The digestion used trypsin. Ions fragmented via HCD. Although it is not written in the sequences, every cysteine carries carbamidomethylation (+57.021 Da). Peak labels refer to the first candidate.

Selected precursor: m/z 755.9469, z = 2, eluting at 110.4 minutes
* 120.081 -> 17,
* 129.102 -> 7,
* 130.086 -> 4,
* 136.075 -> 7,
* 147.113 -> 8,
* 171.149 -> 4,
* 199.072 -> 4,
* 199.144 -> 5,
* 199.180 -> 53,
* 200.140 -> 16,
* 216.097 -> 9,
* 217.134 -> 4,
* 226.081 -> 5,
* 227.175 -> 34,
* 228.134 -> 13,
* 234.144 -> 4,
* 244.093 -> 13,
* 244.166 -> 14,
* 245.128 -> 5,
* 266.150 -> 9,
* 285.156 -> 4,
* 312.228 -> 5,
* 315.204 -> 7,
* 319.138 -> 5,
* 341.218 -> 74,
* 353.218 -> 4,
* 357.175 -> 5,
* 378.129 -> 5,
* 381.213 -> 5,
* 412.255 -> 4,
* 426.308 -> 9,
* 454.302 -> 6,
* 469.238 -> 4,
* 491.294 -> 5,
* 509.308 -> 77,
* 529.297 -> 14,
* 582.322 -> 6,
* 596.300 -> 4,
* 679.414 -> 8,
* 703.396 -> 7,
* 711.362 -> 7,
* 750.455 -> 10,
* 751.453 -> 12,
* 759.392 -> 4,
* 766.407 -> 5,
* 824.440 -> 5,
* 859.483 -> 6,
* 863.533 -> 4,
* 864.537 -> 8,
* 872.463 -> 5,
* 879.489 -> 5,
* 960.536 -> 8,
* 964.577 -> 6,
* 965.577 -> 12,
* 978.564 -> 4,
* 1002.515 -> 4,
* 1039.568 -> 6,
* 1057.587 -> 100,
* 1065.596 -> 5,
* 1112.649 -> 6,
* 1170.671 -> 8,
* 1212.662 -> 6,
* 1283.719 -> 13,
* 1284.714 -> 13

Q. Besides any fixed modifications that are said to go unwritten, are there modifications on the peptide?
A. No, there is none to report.

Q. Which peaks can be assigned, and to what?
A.
y1-18 129.102
y1-17 130.086
y1 147.113
a2 199.180
internal LN-28 200.140
b2 227.175
internal LN 228.134
y2 234.144
b3 341.218
internal NLE 357.175
a4 426.308
b4 454.302
internal PTGVN 469.238
y10^2+ 529.297
internal PTGVNL 582.322
y6 703.396
y8 859.483
y9 960.536
y10-18 1039.568
y10 1057.587
y11 1170.671
y12 1284.714

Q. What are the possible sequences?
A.
* LLNLPTGVNLELSK (firm)